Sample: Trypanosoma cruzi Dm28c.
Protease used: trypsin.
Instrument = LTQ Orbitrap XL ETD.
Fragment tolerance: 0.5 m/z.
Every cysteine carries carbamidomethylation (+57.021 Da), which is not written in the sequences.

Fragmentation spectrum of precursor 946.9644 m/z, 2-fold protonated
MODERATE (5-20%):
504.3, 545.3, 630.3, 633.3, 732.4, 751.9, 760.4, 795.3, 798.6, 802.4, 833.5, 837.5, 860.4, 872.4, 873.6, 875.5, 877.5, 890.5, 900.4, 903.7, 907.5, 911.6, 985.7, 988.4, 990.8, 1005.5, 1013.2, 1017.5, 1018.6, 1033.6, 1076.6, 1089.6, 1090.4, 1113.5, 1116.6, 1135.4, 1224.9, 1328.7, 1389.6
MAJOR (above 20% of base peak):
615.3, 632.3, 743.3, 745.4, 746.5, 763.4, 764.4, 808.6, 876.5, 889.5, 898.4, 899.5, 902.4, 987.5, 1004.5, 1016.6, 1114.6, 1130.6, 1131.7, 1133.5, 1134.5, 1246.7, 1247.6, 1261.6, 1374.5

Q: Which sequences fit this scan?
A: {"NYLQQLEQIMQENNK": "firm"}

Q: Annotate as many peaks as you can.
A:
504.3 y4
630.3 b5-NH3
632.3 y5
633.3 y5 isotope
732.4 a6
745.4 y6-H2O
751.9 y12++
760.4 b6
763.4 y6
764.4 y6 isotope
808.6 y13++
872.4 b7-NH3
873.6 b7-NH3 isotope
876.5 y7
877.5 y7 isotope
889.5 b7
987.5 y8-NH3
988.4 y8-NH3 isotope
1004.5 y8
1005.5 y8 isotope
1116.6 y9-NH3
1130.6 b9
1131.7 b9 isotope
1133.5 y9
1134.5 y9 isotope
1246.7 y10
1247.6 y10 isotope
1261.6 b10
1389.6 b11

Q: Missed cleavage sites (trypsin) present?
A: No, none.

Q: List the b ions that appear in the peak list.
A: b6, b7, b9, b10 and b11.

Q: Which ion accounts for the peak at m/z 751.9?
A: The identity of the m/z 751.9 peak is y12++: the last 12 residues (QQLEQIMQENNK), charge 2+.

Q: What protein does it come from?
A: DUF4201 domain-containing protein (TCDM_00116, V5BXZ9), residues 402 to 416.